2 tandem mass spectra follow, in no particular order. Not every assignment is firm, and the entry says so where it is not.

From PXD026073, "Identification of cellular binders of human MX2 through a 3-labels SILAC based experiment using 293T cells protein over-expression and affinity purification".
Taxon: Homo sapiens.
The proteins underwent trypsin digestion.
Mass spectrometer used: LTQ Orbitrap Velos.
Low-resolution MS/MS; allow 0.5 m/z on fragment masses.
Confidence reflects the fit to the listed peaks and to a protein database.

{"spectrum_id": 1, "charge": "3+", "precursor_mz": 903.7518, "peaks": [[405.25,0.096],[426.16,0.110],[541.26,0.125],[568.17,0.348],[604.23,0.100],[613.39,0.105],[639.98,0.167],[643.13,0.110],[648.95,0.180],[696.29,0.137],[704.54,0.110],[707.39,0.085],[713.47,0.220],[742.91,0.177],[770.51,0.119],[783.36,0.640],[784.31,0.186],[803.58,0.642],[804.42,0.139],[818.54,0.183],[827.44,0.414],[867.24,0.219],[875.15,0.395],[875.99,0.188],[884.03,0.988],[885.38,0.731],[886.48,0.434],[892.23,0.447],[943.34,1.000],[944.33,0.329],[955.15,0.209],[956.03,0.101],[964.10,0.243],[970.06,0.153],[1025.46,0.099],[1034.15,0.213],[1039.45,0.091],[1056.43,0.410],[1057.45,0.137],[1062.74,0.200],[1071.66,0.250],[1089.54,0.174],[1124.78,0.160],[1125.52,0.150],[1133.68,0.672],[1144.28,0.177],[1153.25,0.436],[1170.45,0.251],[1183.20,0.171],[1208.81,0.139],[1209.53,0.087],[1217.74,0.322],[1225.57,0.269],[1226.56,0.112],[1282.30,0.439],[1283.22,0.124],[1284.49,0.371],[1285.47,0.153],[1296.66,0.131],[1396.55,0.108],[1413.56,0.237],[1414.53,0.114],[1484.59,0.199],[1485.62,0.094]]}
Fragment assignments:
405.25 y3
568.17 y4
696.29 y5
783.36 y6
943.34 y7
1056.43 y8
1170.45 y9
1284.49 y10
1413.56 y11
707.39 y11++
1484.59 y12
742.91 y12++
970.06 y17++
1034.15 y18++
1133.68 y20++
1183.20 y21++
885.38 b9
1039.45 b11
1225.57 b13
613.39 b13++
1296.66 b14
648.95 b14++
713.47 b15++
770.51 b16++
827.44 b17++
884.03 b18++
964.10 b19++
1071.66 b21++
1153.25 b22++
1217.74 b23++
1282.30 b24++
1396.55 y11-NH3
426.16 b5-H2O
604.23 b13-H2O++
639.98 b14-H2O++
704.54 b15-H2O++
818.54 b17-H2O++
955.15 b19-H2O++
784.31 y6 13C
886.48 b9 13C
944.33 y7 13C
1057.45 y8 13C
1226.56 b13 13C
1285.47 y10 13C
1414.53 y11 13C
1485.62 y12 13C
Candidates, best first:
  GDATVAQKNPGSVAENNLC[+57.0215]SQYEEK (very strong, 99%)
Backbone bonds with an ion: 18 of 24
Cleavage: one end was not made by the enzyme

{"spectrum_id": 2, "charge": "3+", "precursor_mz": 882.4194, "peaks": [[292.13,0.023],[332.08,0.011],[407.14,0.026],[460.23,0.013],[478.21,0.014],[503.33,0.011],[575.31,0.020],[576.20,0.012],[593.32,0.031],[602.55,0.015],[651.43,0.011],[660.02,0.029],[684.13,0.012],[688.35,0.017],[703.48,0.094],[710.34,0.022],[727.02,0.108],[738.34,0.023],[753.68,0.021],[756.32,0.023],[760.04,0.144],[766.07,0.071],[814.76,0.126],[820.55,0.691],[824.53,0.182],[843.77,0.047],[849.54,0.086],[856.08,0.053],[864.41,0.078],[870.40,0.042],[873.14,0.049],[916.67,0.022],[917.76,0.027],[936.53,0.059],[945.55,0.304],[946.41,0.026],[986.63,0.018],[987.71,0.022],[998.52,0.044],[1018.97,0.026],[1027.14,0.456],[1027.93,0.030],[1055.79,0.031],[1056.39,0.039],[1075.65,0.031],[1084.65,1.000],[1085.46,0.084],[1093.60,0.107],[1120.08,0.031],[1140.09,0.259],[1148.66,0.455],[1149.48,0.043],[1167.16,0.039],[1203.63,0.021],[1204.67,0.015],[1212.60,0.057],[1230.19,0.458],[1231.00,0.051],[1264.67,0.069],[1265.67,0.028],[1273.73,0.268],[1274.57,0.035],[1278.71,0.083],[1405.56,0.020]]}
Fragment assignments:
503.33 y4
916.67 y7
1203.63 y10
660.02 y11++
703.48 y12++
760.04 y13++
824.53 y14++
945.55 y16++
1027.14 y17++
1084.65 y18++
1148.66 y19++
1230.19 y20++
820.55 y20+++
1273.73 y21++
849.54 y21+++
478.21 b4
593.32 b5
756.32 b6
998.52 b8
936.53 y16-H2O++
1075.65 y18-H2O++
1264.67 y21-H2O++
738.34 b6-H2O
1212.60 a10
814.76 y20-H2O+++ or y20-NH3+++
1204.67 y10 13C
Candidates, best first:
  VSYQDYEIEISDASEVEK[+57.0215]EINK (moderate, 80%)